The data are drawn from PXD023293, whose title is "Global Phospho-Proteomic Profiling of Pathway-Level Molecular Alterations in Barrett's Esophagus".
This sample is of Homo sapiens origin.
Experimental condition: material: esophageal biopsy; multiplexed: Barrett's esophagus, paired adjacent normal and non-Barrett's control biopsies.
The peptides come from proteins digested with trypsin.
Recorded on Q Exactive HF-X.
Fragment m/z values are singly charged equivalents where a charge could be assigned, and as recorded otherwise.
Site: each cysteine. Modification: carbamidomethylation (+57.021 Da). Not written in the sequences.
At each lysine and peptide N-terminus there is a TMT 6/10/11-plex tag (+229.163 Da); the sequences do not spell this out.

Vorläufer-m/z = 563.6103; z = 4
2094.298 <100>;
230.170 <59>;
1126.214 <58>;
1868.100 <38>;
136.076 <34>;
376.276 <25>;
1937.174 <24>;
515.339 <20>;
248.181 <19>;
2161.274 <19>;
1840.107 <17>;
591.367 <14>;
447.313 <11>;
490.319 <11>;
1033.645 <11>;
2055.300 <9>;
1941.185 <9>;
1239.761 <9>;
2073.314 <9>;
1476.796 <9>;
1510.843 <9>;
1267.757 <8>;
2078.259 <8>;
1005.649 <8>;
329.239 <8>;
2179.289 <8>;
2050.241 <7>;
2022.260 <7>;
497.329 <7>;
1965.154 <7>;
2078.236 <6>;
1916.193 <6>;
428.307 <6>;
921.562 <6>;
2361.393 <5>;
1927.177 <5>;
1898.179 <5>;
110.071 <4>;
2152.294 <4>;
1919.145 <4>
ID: AYINKVEELKK, low
Peaks accounted for: 136.08 immonium Y, 230.17 tag ion, 376.28 y1, 1126.21 p++